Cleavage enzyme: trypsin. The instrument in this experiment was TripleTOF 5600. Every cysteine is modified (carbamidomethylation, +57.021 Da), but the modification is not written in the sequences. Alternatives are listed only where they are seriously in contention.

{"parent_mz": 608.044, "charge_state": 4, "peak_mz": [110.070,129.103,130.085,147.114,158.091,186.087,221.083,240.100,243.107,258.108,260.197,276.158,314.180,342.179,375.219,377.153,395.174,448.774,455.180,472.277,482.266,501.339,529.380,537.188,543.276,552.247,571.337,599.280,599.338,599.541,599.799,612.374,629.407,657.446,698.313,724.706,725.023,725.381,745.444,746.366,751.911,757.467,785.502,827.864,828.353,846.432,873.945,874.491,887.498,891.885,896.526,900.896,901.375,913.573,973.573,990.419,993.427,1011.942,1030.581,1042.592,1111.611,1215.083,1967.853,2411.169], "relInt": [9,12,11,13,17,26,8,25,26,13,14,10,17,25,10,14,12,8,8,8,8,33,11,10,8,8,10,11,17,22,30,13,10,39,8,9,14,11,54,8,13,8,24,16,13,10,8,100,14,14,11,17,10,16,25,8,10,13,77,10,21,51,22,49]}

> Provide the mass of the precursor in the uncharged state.
2428.147 Da, the result of (m/z minus 1.00728) times 4.

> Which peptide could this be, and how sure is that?
EQHCKEDSERLMEQQGALLK
Reliability: 0.99
Lower-ranked matches: nothing close

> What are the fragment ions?
147.114 (y1); 260.197 (y2); 501.339 (y5); 629.407 (y6); 757.467 (y7); 751.911 (y13^2); 873.945 (y15^2); 724.706 (y18^3); 258.108 (b2); 395.174 (b3); 900.896 (b14^2); 993.427 (b16^2); 129.103 (y1-18); 130.085 (y1-17); 612.374 (y6-17); 240.100 (b2-18); 377.153 (b3-18); 537.188 (b4-18); 455.180 (b7-18^2); 698.313 (b11-17^2); 827.864 (b13-18^2); 828.353 (b13-17^2); 891.885 (b14-18^2); 1967.853 (b16-18); 1215.083 (parent^2); 110.070 (H immonium)

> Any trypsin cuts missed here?
2 missed, following K5 and R10.

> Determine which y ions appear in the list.
y1, y2, y5, y6, y7, y13, y15 and y18.